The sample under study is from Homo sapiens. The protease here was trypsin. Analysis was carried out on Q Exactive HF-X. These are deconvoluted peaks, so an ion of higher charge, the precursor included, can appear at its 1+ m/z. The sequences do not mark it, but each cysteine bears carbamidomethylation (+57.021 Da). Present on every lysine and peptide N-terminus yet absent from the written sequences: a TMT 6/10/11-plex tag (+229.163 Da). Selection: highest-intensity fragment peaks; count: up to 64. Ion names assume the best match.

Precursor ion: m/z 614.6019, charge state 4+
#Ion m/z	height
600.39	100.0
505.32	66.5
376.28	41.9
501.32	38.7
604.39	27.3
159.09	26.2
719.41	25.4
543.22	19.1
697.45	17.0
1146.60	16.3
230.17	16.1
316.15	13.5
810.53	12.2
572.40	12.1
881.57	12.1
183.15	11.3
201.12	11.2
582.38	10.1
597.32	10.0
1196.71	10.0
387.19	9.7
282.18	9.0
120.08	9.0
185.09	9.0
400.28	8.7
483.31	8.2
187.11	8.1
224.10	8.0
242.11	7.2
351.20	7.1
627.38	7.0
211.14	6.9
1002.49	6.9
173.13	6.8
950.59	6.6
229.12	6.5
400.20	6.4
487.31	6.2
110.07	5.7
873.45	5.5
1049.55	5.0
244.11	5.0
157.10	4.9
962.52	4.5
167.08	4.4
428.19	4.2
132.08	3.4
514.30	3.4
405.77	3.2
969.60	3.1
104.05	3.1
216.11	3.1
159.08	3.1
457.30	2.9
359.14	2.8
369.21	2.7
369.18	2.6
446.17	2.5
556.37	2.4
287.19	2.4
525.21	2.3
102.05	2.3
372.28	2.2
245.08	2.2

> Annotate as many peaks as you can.
376.28: y1 | 505.32: y2 | 604.39: y3 | 719.41: y4 | 962.52: y6 | 1049.55: y7 | 1146.60: y8 | 287.19: b1 | 400.28: b2 | 501.32: b3 | 600.39: b4 | 697.45: b5 | 810.53: b6 | 881.57: b7 | 1196.71: b10 | 487.31: y2-H2O | 351.20: y4-H2O++ | 483.31: b3-H2O | 582.38: b4-H2O | 950.59: b8-H2O | 372.28: a2 | 572.40: a4 | 157.10: internal PS-CO | 159.08: internal AS | 167.08: internal PS-H2O | 173.13: internal TV-CO | 183.15: internal PI-CO | 185.09: internal PS | 201.12: internal TV | 211.14: internal PI | 216.11: internal GW-CO | 224.10: internal PSG-H2O | 229.12: internal ID | 242.11: internal PSG | 244.11: internal GW | 282.18: internal PIA | 316.15: internal SID | 359.14: internal GWD | 369.21: internal PIAS | 387.19: internal ASID | 428.19: internal PSGW | 446.17: internal SGWD | 543.22: internal PSGWD | 597.32: internal PIASID | 102.05: Imm-E | 159.09: Imm-W | 230.17: intact tag

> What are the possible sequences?
GLTVPIASIDIPSGWDVEK
Match confidence: 99%